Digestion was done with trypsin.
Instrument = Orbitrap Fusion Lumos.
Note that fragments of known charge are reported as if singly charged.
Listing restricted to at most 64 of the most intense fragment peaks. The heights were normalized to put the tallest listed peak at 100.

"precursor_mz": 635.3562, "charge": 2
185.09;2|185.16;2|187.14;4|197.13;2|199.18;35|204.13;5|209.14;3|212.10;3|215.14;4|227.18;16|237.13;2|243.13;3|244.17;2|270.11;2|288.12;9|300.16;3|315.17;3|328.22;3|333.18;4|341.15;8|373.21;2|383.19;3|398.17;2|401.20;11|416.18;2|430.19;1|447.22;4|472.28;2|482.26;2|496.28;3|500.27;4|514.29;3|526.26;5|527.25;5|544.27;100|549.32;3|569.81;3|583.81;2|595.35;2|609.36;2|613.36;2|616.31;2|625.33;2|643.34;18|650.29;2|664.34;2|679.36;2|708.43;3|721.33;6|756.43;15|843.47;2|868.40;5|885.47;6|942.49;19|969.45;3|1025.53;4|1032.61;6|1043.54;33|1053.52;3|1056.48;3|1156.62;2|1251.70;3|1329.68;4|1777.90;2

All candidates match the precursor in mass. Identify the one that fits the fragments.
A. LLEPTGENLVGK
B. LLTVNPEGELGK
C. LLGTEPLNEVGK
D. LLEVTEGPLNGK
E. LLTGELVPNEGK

LLTGELVPNEGK, candidate E. Matches (b and y ions) = 4 for A, 6 for B, 7 for C, 4 for D and 13 for E.

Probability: 99%
Annotation: int(LT-CO) 187.14; int(VP) 197.13; a2 199.18; y2 204.13; int(PN) 212.10; int(LT) 215.14; b2 227.18; int(EL) 243.13; int(TGE-H2O) 270.11; int(TGE) 288.12; int(GEL) 300.16; y3-H2O 315.17; b3 328.22; y3 333.18; int(PNE) 341.15; int(PNEG) 398.17; int(LTGE) 401.20; y4-NH3 430.19; y4 447.22; b5-H2O 496.28; b5 514.29; y5-H2O 526.26; y5-NH3 527.25; y5 544.27; y11-H2O 2+ 569.81; b6-H2O 609.36; y6-H2O 625.33; y6 643.34; b7-H2O 708.43; y7 756.43; y8 885.47; y9 942.49; y10-H2O 1025.53; y10 1043.54; y11 1156.62